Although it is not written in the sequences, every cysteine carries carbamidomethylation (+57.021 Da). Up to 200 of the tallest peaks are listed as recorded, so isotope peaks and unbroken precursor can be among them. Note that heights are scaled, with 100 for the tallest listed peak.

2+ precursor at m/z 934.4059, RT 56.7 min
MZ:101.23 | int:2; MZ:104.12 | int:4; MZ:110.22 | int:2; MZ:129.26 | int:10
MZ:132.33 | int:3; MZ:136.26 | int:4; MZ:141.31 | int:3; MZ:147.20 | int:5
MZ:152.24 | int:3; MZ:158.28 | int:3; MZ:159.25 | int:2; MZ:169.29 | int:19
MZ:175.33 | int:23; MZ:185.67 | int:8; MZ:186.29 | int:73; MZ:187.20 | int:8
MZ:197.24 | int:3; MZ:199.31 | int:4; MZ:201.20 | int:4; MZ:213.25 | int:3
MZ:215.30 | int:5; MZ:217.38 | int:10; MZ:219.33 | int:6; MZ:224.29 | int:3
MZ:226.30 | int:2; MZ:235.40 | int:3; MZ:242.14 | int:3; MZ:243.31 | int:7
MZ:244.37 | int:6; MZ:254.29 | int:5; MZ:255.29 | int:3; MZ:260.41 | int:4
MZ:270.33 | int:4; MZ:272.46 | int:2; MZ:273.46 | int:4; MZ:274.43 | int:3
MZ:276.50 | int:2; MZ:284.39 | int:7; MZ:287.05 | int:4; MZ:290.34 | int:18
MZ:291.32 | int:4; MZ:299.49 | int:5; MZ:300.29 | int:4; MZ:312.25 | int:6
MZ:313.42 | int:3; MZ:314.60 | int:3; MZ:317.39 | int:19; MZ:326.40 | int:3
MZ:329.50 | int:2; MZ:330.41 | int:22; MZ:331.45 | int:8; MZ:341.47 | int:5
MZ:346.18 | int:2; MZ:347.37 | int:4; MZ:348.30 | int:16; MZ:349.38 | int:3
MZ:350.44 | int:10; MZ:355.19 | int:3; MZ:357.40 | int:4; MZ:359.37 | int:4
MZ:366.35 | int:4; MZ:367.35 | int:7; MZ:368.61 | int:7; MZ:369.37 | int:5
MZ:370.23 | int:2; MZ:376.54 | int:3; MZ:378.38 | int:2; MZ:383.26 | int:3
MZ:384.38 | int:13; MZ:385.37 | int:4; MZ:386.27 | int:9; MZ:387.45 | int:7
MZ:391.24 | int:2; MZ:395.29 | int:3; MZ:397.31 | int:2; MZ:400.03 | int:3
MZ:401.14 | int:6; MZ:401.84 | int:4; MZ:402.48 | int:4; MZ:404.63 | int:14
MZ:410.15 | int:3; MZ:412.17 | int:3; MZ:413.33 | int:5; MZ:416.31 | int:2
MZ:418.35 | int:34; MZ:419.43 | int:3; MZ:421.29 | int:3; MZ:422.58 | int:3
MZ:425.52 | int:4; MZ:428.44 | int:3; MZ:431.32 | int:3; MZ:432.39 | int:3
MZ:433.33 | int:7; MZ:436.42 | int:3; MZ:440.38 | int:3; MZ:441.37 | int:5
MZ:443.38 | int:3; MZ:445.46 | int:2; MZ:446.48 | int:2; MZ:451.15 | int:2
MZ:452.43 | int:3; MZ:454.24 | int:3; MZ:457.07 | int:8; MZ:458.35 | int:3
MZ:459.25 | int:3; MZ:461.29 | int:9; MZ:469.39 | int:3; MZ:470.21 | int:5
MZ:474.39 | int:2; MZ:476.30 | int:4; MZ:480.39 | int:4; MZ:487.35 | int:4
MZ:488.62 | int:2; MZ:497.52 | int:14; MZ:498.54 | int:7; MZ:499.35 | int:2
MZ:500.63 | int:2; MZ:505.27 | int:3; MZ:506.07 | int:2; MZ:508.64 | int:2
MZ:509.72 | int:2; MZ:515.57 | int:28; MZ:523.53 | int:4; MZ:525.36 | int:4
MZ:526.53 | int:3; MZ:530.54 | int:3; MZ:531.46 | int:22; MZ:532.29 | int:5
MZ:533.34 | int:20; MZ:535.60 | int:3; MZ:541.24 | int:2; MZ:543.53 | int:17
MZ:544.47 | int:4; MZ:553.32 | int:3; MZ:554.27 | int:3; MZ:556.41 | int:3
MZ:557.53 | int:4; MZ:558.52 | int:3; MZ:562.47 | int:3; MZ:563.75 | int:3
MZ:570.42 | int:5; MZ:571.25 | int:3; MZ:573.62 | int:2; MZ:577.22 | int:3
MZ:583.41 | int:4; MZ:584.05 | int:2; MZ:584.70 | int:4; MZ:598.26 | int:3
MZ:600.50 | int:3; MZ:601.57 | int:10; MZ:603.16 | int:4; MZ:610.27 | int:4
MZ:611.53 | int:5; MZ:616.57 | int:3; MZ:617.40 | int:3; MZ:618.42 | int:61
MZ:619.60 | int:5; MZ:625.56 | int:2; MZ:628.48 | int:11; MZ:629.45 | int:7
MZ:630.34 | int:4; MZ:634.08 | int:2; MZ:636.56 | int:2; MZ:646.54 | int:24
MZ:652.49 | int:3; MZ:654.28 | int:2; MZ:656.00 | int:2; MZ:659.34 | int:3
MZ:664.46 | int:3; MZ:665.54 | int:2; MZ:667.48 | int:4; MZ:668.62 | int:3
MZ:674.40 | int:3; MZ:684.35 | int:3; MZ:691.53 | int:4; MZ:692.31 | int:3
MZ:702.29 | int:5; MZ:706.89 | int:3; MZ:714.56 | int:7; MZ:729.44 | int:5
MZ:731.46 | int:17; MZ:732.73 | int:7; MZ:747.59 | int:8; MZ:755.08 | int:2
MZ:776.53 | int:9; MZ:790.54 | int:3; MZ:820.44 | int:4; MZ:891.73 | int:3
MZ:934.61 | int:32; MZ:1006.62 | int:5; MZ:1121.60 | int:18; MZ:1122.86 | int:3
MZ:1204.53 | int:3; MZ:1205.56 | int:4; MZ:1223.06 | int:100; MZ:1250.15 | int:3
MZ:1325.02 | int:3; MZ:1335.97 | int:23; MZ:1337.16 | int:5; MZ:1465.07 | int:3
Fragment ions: 175.33 y1; 290.34 y2; 418.35 y3; 531.46 y4; 618.42 y5; 731.46 y6; 891.73 y7; 1006.62 y8; 1121.60 y9; 1335.97 y11; 776.53 y13²⁺; 186.29 b2; 317.39 b3; 404.63 b4; 533.34 b5; 646.54 b6; 747.59 b7; 601.57 y5-NH3; 169.29 b2-NH3; 386.27 b4-H2O; 515.57 b5-H2O; 628.48 b6-H2O; 419.43 y3 isotope; 532.29 y4 isotope; 619.60 y5 isotope; 1337.16 y11 isotope
Peptide candidates:
- GQMSEITDDCLSLQDR, high, 90%
Chemical formula: C73H122N22O31S2
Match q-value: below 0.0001
Source protein: Gamma-crystallin B (Crygb, P04344)
Location: 101-116
Precursor neutral mass: 1866.797 Da

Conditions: This sample is of Mus musculus origin. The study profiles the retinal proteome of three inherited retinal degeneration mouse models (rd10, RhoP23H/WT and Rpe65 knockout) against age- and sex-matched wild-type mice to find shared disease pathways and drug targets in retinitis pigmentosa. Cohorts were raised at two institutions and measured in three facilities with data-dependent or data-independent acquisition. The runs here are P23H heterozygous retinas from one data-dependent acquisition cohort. Conditions of this sample: material: retina; genotype: RhoP23H/WT heterozygous; health: retinitis pigmentosa model (autosomal dominant). Protein digestion was performed with trypsin. Acquisition details: instrument Orbitrap Fusion Lumos, fragmentation HCD. Fragment masses are of low resolution, good to about 0.5 m/z.